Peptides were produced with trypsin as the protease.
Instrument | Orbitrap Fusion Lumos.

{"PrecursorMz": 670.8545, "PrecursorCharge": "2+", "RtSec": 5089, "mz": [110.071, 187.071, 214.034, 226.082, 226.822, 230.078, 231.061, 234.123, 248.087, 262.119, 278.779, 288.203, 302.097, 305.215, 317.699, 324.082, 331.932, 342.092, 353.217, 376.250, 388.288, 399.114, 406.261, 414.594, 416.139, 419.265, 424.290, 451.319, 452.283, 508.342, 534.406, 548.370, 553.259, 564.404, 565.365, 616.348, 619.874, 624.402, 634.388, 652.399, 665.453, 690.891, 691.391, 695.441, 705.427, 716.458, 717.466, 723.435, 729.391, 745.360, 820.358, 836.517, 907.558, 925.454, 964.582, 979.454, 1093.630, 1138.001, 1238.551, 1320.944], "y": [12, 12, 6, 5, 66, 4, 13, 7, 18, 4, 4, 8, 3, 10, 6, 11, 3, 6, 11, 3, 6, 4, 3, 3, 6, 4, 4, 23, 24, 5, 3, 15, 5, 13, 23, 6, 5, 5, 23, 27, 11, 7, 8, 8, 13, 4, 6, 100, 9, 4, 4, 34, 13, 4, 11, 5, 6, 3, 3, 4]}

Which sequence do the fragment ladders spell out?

Since the precursor at m/z 670.8545 has charge 2+, its neutral mass is 1339.694 Da.

From the N-terminus, the b series, with one proton (1.007) as its origin:
b1 452.283: +451.276 = F with the terminal +304.21
b2 565.365: +113.082 = L/I
b3 652.399: +87.034 = S
b4 723.435: +71.036 = A
b5 836.517: +113.082 = L/I
b6 907.558: +71.041 = A
b7 964.582: +57.024 = G
b8 1093.630: +129.048 = E
From the end of the b ladder to the whole peptide (MH+, less water): 229.06 = a gap that fits D + N (order open)

So far the sequence reads [TMTpro]-FLSALAGE<229.06>, with masses in place of the unread parts. Any L could be I.

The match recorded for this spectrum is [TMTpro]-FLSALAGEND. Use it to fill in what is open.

Gap 229.06 -> ND (229.070)
Whole peptide: calculated 1339.694 Da, measured 1339.694.

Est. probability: 99%
Fragment assignments: 248.087 (y2), 452.283 (b1), 565.365 (b2), 652.399 (b3), 723.435 (b4), 836.517 (b5), 907.558 (b6), 964.582 (b7), 1093.630 (b8), 230.078 (y2-H2O), 231.061 (y2-NH3), 416.139 (y4-H2O), 634.388 (b3-H2O), 705.427 (b4-H2O), 424.290 (a1), 624.402 (a3), 695.441 (a4), 187.071 (internal GE), 305.215 (tag ion)